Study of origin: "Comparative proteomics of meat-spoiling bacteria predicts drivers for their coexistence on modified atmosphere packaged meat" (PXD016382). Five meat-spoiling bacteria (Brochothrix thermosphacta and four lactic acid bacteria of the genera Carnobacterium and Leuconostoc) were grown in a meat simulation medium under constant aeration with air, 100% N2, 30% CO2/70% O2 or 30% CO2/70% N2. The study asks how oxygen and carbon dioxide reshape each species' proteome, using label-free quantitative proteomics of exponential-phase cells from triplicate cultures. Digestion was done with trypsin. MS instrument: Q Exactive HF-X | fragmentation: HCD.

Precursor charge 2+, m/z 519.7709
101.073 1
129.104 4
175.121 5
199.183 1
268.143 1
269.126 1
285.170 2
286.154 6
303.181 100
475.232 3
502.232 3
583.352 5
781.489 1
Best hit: LDGTTQTFR (weak)
Interpreted peaks: 175.121 = y1+